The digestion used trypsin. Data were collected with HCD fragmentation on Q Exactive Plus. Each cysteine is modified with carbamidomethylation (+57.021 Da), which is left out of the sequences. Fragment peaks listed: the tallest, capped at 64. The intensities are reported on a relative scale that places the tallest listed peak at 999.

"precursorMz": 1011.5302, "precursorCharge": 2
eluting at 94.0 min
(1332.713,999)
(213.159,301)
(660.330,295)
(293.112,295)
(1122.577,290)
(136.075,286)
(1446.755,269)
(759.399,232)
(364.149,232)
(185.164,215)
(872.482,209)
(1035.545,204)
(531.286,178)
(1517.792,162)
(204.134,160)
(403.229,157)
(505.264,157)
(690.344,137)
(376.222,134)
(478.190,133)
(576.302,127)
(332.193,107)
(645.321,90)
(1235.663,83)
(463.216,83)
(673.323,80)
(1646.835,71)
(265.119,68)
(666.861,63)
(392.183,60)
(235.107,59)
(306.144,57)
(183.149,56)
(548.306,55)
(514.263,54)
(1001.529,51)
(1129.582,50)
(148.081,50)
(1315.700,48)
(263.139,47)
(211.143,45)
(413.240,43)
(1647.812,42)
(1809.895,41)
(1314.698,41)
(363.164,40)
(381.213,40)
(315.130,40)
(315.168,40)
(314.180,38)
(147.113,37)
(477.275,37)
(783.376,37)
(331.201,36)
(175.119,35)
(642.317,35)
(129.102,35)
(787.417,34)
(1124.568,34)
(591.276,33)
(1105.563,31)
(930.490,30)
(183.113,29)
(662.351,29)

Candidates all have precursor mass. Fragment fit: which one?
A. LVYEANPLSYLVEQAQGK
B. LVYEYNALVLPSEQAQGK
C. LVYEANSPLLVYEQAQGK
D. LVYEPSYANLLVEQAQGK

A = LVYEANPLSYLVEQAQGK.

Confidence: 99%
Peaks accounted for: y1 +K (147.11), y2 +G (204.13), y3 +Q (332.19), y4 +A (403.23), y5 +Q (531.29), y6 +E (660.33), y7 +V (759.40), y8 +L (872.48), y9 +Y (1035.55), y10 +S (1122.58), y11 +L (1235.66), y12 +P (1332.71), y12^2 (666.86), y13 +N (1446.76), y14 +A (1517.79), y15 +E (1646.84), y16 +Y (1809.90), b2 +LV (213.16), b3 +Y (376.22), b4 +E (505.26), b5 +A (576.30), b6 +N (690.34), y1-18 (129.10), y3-18 (314.18), y3-17 (315.17), y5-17 (514.26), y6-18 (642.32), y12-18 (1314.70), b6-17 (673.32), a2 (185.16), a5 (548.31), a6 (662.35), internal PL-28 (183.15), internal PL (211.14), internal VY (263.14), internal YE-28 (265.12), internal YE (293.11), internal EAN (315.13), internal YEA (364.15), internal VYE (392.18), internal VYEA (463.22), internal YEAN (478.19), imm Y (136.08), y12-18 isotope (1315.70)